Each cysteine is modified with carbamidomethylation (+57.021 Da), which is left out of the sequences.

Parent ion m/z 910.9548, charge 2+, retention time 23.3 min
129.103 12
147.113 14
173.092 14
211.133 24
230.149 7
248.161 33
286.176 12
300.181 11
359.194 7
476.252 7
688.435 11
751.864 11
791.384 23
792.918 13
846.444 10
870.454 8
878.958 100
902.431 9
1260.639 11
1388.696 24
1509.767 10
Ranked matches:
* TALM(+15.99)QNELIREEETK | 99%
Formula: C75H129N21O29S
Precursor error: -1.9 ppm
Intensity explained: 69%
Bonds covered: 7 of 14
Protein match: DUF1302 domain-containing protein (MXAN_2659, Q1D8Z5)
Protein positions: 192-206
Species: Myxococcus xanthus
Peak annotations: 129.103 [y1-H2O], 147.113 [y1], 173.092 [b2], 230.149 [y2-H2O], 248.161 [y2], 286.176 [b3], 359.194 [y3-H2O], 791.384 [y6], 878.958 [p-CH4SO++], 1260.639 [y10], 1388.696 [y11]

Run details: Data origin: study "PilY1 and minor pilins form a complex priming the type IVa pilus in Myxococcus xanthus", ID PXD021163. The sample under study is from Myxococcus xanthus DK 1622. Conditions of this sample: strain: DK1622 derivative. Proteolytic enzyme: trypsin. The peptides were measured on Q Exactive.